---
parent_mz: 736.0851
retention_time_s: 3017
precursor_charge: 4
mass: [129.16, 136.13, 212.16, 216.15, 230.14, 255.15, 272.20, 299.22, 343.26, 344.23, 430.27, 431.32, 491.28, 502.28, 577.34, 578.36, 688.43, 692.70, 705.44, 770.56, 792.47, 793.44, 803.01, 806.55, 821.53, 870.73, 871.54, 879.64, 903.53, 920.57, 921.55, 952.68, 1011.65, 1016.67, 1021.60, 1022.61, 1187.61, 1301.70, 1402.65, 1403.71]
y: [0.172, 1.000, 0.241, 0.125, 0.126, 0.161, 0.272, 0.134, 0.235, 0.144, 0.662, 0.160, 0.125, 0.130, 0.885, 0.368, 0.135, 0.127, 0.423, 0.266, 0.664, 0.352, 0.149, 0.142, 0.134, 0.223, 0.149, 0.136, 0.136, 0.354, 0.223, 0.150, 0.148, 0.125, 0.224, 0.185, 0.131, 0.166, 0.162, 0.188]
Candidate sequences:
* GGYDGYRPSFSNTPNSGYTQSQFSAPR [98%]
Modified residues: none | Calculated mass: 2940.3063 Da | Precursor mass error: +1.7 ppm | Matched intensity: 72% | Bonds covered: 12 of 26 | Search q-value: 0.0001 | Protein match: Caprin-1 (CAPRIN1, Q14444) | Measured neutral mass: 2940.311 Da | Order taken from the database: G1-S11, P14-G17, P26-R27
Peak identities:
- 136.13: Y immonium
- 255.15: y2-17
- 272.20: y2
- 343.26: y3
- 430.27: y4
- 431.32: y4 iso1
- 577.34: y5
- 578.36: y5 iso1
- 688.43: y6-17
- 705.44: y6
- 770.56: y14^2
- 792.47: y7
- 793.44: y7 iso1
- 879.64: b17^2
- 903.53: y8-17
- 920.57: y8
- 1011.65: b19^2
- 1021.60: y9
- 1022.61: y9 iso1
- 1187.61: b11
- 1301.70: b12
- 1402.65: b13

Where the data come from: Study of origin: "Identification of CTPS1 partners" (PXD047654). The sample is from Homo sapiens. The sample: strain: HEK293T; material: cells; extract: GFP-Trap immunoprecipitate, on-bead tryptic digest. Digestion was done with trypsin. Fragmentation: HCD; instrument: Orbitrap Fusion. MS2 resolution: low (0.5 m/z tolerance).